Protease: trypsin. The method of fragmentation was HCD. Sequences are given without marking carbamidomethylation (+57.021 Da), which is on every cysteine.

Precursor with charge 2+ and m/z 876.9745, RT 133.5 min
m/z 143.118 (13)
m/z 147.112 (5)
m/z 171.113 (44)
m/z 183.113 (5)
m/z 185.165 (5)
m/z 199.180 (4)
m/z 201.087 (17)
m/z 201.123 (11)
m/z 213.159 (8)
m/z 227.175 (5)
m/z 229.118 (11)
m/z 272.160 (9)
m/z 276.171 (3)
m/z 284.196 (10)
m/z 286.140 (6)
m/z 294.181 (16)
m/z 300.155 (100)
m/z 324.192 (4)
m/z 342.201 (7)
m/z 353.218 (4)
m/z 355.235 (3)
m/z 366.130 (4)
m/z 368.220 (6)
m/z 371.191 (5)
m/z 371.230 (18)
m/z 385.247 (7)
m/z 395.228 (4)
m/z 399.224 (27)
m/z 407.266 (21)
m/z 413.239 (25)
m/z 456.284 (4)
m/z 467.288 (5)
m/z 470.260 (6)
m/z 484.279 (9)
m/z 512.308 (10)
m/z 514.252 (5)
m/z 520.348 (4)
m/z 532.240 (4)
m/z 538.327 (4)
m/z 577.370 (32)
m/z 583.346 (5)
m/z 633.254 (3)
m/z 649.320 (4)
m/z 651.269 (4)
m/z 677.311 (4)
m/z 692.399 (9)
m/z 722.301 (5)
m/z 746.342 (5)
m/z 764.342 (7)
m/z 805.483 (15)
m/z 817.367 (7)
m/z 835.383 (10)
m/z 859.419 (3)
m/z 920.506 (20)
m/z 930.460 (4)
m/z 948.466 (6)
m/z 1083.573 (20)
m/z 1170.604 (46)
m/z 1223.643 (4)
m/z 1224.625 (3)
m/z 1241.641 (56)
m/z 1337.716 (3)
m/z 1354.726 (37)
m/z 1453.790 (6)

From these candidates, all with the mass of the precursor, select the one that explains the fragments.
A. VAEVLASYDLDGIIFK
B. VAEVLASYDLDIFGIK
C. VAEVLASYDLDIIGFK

A. Matches (b and y ions) = 19 for A, 16 for B and 17 for C.

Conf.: 99%
Fragment matches:
- y1, 147.11
- y2, 294.18
- y3, 407.27
- y4, 520.35
- y5, 577.37
- y6, 692.40
- y7, 805.48
- y8, 920.51
- y9, 1083.57
- y10, 1170.60
- y11, 1241.64
- y12, 1354.73
- y13, 1453.79
- b2, 171.11
- b3, 300.16
- b4, 399.22
- b5, 512.31
- b6, 583.35
- b9, 948.47
- y2-H2O, 276.17
- y11-NH3, 1224.63
- b9-H2O, 930.46
- a2, 143.12
- a3, 272.16
- a4, 371.23
- internal VL-CO, 185.17
- internal II-CO, 199.18
- internal AE, 201.09
- internal EV-CO, 201.12
- internal VL, 213.16
- internal II, 227.18
- internal EV, 229.12
- internal VLA, 284.20
- internal LDG, 286.14
- internal EVL-H2O, 324.19
- internal EVL, 342.20
- internal SYD, 366.13
- internal AEVL, 413.24